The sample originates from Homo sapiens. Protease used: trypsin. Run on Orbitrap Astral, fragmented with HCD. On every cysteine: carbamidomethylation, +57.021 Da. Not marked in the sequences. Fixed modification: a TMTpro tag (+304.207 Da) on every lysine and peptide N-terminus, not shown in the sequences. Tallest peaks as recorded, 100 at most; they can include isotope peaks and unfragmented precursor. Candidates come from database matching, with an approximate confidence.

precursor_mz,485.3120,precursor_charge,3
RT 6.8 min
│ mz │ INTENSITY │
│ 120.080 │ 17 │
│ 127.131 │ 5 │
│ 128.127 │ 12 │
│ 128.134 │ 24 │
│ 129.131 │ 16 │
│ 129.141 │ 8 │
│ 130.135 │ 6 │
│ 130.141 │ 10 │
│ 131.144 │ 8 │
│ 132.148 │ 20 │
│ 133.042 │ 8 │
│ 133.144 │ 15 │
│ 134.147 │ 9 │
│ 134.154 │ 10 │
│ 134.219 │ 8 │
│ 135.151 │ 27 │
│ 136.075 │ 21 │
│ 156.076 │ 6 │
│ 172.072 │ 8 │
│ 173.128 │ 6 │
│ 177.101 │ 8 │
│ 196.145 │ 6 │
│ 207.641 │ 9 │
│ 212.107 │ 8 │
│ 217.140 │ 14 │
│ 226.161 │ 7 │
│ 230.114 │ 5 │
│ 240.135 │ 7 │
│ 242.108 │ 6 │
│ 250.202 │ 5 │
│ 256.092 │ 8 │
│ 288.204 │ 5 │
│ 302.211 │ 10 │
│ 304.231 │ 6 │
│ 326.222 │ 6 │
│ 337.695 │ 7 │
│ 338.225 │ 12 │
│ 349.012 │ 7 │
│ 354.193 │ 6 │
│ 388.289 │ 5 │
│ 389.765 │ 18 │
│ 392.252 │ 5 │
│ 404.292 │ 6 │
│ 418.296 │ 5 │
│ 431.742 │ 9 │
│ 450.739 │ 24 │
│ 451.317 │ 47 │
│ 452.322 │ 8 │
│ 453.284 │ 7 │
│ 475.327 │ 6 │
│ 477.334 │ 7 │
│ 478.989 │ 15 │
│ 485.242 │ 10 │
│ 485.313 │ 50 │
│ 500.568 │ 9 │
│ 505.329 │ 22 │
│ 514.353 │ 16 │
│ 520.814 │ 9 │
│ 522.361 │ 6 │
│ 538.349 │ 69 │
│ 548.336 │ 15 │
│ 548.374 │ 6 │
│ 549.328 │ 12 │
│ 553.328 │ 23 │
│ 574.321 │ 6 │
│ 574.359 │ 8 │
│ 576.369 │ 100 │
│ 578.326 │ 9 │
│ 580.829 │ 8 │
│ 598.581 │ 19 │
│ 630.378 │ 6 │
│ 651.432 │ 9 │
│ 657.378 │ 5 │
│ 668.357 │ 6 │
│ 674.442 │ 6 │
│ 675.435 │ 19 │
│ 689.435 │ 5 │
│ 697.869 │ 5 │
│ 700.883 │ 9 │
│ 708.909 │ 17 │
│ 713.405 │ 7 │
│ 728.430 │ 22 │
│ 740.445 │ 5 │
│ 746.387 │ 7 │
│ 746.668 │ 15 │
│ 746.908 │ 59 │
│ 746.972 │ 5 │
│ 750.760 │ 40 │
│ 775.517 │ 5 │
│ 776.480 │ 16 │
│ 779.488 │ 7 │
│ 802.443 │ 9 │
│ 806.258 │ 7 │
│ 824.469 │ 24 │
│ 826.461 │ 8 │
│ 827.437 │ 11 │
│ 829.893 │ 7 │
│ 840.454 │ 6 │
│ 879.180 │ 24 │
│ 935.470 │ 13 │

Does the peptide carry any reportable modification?
The answer is no.

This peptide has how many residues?
8 residues long.

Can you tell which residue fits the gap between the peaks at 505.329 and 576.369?
With a residue mass of 71.037, alanine (A) matches the gap of 71.040.

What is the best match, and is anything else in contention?
SLAVQLSK [almost certain, 99%]

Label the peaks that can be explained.
127.131: reporter ion, 128.127: reporter ion, 128.134: reporter ion, 129.131: reporter ion, 129.141: reporter ion, 130.135: reporter ion, 130.141: reporter ion, 131.144: reporter ion, 132.148: reporter ion, 133.144: reporter ion, 134.147: reporter ion, 134.154: reporter ion, 135.151: reporter ion, 226.161: y1²⁺, 326.222: y3²⁺, 392.252: b1, 451.317: y1, 452.322: y1 M+1, 477.334: a2, 485.313: prec³⁺, 505.329: b2, 538.349: y2, 548.374: a3, 576.369: b3, 651.432: y3, 675.435: b4, 779.488: y4

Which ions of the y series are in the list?
y1, y2, y3 and y4.

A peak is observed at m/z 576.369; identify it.
m/z 576.369, ion b3, the first 3 residues (SLA), charge 1+.